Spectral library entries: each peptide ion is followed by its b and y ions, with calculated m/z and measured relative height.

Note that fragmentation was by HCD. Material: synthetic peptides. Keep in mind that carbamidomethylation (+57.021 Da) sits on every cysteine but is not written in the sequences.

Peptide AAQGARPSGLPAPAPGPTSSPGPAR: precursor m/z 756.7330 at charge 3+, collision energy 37
143.081 4% <b2>
175.119 7% <y1>
249.145 2% <y5²⁺>
271.140 3% <b3>
328.162 2% <b4>
343.209 2% <y3>
398.707 1% <b9²⁺>
400.230 4% <y4>
435.227 31% <y9²⁺>
455.249 7% <b10²⁺>
463.738 4% <y10²⁺>
497.283 45% <y5>
503.775 13% <b11²⁺>
512.265 60% <y11²⁺>
539.294 4% <b12²⁺>
547.783 3% <y12²⁺>
555.300 10% <b6>
584.315 20% <y6>
587.820 2% <b13²⁺>
596.309 2% <y13²⁺>
652.353 2% <b7>
671.347 35% <y7>
772.395 21% <y8>
796.406 13% <b9>
869.448 37% <y9>
909.490 61% <b10>
926.469 51% <y10>
935.500 5% <y20²⁺>
963.495 2% <b22²⁺>
999.529 4% <y22²⁺>
1023.522 100% <y11>
1077.580 53% <b12>
1094.559 12% <y12>
1174.633 2% <b13>
1191.612 35% <y13>
1245.670 26% <b14>
1262.649 4% <y14>
1359.702 2% <y15>
1399.744 2% <b16>

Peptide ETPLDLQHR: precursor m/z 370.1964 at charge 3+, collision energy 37
156.593 7% <y2²⁺>
175.119 90% <y1>
220.622 1% <y3²⁺>
231.098 4% <b2>
277.164 9% <y4²⁺>
312.178 60% <y2>
334.677 12% <y5²⁺>
391.219 7% <y6²⁺>
439.746 2% <y7²⁺>
440.236 49% <y3>
441.234 11% <b4>
553.320 89% <y4>
668.347 100% <y5>
669.345 35% <b6>
781.432 41% <y6>

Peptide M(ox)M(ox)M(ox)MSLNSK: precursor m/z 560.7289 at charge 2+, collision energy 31
147.113 37% <y1>
234.145 65% <y2>
295.078 44% <b2>
348.188 47% <y3>
413.694 5% <y7²⁺>
442.113 20% <b3>
461.272 31% <y4>
487.211 31% <y8²⁺>
548.304 72% <y5>
573.154 15% <b4>
660.186 5% <b5>
679.344 100% <y6>
773.270 4% <b6>
826.380 87% <y7>
887.313 5% <b7>
973.415 19% <y8>

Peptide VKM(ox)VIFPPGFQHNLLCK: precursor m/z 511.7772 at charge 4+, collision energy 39
147.113 43% <y1>
228.171 16% <b2>
294.183 5% <b5²⁺>
307.143 84% <y2>
375.206 16% <b3>
392.710 7% <y6²⁺>
405.210 5% <y10³⁺>
420.228 22% <y3>
437.561 9% <y11³⁺>
474.274 26% <b4>
530.274 10% <y8²⁺>
533.312 12% <y4>
558.785 19% <y9²⁺>
587.359 22% <b5>
607.311 100% <y10²⁺>
647.354 28% <y5>
655.837 27% <y11²⁺>
734.427 14% <b6>
784.413 25% <y6>
912.472 4% <y7>
1059.540 4% <y8>
1116.562 10% <y9>
1213.615 10% <y10>

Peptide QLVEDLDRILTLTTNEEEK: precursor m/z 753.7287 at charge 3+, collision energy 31
147.113 18% <y1>
203.103 1% <y3²⁺>
242.150 39% <b2>
276.155 23% <y2>
341.218 15% <b3>
405.198 11% <y3>
485.254 3% <b8²⁺>
534.241 8% <y4>
541.796 1% <b9²⁺>
598.338 1% <b10²⁺>
648.284 16% <y5>
723.894 14% <y12²⁺>
749.331 35% <y6>
781.407 10% <y13²⁺>
837.949 37% <y14²⁺>
850.379 66% <y7>
895.463 43% <y15²⁺>
959.984 85% <y16²⁺>
963.463 26% <y8>
1009.518 100% <y17²⁺>
1064.511 45% <y9>
1066.060 11% <y18²⁺>
1082.584 4% <b9>
1177.595 11% <y10>
1195.668 2% <b10>

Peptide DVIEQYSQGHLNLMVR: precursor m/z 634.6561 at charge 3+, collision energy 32
175.119 25% <y1>
215.103 100% <b2>
274.187 11% <y2>
328.187 24% <b3>
405.228 22% <y3>
441.753 13% <y7²⁺>
457.229 7% <b4>
470.263 15% <y8²⁺>
518.312 11% <y4>
534.293 7% <y9²⁺>
577.809 51% <y10²⁺>
632.355 38% <y5>
659.340 73% <y11²⁺>
723.370 36% <y12²⁺>
745.439 38% <y6>
787.891 76% <y13²⁺>
844.433 51% <y14²⁺>
882.498 22% <y7>
939.519 47% <y8>
1067.578 20% <y9>
1154.610 31% <y10>
1317.673 15% <y11>

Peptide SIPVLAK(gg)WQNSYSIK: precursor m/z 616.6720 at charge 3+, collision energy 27
147.113 9% <y1>
201.123 24% <b2>
260.197 3% <y2>
347.229 6% <y3>
420.217 2% <y7²⁺>
510.292 6% <y4>
513.256 4% <y8²⁺>
597.324 11% <y5>
634.325 12% <y9²⁺>
669.844 13% <y10²⁺>
711.367 24% <y6>
726.386 35% <y11²⁺>
775.920 8% <y12²⁺>
824.446 100% <y13²⁺>
839.426 16% <y7>
1025.505 19% <y8>
1267.643 5% <y9>
1338.680 7% <y10>
1451.764 4% <y11>

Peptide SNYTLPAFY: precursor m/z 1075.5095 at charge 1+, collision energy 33
182.081 6% <y1>
202.082 46% <b2>
329.150 82% <y2>
365.146 31% <b3>
400.187 7% <y3>
466.193 25% <b4>
497.239 100% <y4>
579.277 9% <b5>
610.324 14% <y5>